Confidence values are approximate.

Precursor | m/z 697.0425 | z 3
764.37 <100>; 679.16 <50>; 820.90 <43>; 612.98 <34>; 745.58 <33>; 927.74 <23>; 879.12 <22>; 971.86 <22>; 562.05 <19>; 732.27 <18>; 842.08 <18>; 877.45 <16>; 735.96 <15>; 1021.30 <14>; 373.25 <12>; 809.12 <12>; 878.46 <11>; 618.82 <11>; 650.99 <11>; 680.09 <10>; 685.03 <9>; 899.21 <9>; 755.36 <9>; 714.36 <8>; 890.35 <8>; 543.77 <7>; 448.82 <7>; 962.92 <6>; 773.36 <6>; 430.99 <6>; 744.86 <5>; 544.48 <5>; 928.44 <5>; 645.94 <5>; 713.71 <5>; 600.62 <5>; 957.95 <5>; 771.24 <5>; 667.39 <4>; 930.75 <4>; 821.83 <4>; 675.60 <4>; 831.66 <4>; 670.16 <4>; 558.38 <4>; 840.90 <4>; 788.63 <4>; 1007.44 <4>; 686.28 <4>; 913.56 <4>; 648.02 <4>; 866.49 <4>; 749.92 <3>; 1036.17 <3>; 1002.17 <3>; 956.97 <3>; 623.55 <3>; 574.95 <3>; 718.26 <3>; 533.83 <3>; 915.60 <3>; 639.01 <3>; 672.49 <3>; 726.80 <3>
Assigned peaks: 650.99 [y11^2], 679.16 [y12^2 +G], 735.96 [y13^2 +L], 764.37 [y14^2 +G], 820.90 [y15^2 +L], 877.45 [y16^2 +L], 927.74 [y17^2 +T], 562.05 [b5], 732.27 [b7 +GL], 890.35 [b9 +GT], 957.95 [b18^2], 755.36 [y14-H2O^2], 714.36 [b7-H2O]
Candidate peptides:
#1 AYTLLGLGTYFTAGEKEVR [confident]
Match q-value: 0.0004
Species: Trichococcus patagoniensis
Observed mass: 2088.106 Da
Order taken from the database: A1-Y2, Y10-V18

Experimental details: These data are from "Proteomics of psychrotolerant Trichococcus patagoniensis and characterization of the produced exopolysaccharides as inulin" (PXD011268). Species: Trichococcus patagoniensis. Digestion enzyme: trypsin. The instrument was LTQ Orbitrap, and the fragmentation method was CID. Fragment m/z values are accurate only to about 0.5.